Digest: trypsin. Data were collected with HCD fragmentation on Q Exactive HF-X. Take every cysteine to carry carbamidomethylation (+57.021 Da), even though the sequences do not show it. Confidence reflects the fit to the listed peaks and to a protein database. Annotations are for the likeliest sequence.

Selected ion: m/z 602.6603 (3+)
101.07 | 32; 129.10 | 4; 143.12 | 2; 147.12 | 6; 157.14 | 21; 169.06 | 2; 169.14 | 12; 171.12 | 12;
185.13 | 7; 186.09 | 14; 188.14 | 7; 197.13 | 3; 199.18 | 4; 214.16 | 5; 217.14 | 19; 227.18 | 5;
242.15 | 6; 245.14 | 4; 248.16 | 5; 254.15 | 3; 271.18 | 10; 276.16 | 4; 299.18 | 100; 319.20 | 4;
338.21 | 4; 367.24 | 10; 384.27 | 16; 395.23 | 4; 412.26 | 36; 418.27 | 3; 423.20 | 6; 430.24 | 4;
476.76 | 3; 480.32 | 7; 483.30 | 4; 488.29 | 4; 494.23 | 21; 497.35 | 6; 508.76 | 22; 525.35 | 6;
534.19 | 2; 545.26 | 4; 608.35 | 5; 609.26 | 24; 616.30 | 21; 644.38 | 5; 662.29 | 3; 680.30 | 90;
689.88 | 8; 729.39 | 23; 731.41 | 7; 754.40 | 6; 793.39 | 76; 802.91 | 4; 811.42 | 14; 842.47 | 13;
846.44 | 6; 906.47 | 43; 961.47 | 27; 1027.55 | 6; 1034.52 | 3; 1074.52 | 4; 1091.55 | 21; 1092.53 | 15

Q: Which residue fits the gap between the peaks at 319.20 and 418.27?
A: Here the gap is 99.07, a match for valine (V) with its residue mass of 99.07.

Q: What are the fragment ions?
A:
b3: 299.18
a2: 157.14
y14^2+: 811.42
a3: 271.18
y12^2+: 689.88
b2: 185.13
y13^2+: 754.40
y1: 147.12
y2: 248.16
y11^2+: 608.35
y3: 319.20
y14-NH3^2+: 802.91
y1-H2O: 129.10
y4: 418.27

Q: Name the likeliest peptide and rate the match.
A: ALNEYANRDEIVVATK
Match confidence: 0.99
Other contenders: n/a
Apparently also in the isolation window: IGQLIADAM(+15.99)EK, charge 2, m/z 602.82; its peaks: b2 171.12, y2 276.16, b4 412.26, y3 423.20, y4 494.23, b5 525.35, y5 609.26, y6 680.30, y7 793.39, y8 906.47, y10 1091.55